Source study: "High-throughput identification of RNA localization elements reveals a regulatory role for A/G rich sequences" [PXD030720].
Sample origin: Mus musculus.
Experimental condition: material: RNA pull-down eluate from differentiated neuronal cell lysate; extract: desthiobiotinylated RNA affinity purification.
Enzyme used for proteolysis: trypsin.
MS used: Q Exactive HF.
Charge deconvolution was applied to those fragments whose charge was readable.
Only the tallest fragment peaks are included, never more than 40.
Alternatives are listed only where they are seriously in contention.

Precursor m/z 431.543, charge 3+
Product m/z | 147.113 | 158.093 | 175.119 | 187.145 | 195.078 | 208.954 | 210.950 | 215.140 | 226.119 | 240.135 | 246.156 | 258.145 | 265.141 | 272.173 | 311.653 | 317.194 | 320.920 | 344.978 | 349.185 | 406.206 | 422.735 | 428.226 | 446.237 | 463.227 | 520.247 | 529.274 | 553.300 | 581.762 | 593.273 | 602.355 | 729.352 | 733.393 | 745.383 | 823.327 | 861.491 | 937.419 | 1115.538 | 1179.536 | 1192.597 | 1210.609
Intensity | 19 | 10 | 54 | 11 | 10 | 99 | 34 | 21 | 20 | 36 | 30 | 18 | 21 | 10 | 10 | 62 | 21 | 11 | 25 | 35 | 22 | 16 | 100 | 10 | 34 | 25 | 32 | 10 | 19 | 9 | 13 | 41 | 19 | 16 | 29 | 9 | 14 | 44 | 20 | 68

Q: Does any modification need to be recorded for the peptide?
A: Yes, modified as follows: oxidation on M7.

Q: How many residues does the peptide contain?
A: A total of 11 residues.

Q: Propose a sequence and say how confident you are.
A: {"EKLEAEM[Oxidation]EAAR": "firm, 99%"}

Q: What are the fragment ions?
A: y1-NH3 = 158.093; y1 = 175.119; b2-H2O = 240.135; y2 = 246.156; b2 = 258.145; y3 = 317.194; y4-H2O = 428.226; y4 = 446.237; y5-CH4SO = 529.274; b5-H2O = 553.300; y5 = 593.273; y7-CH4SO = 729.352

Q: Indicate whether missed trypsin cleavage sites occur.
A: Yes: after K2 (1 in all).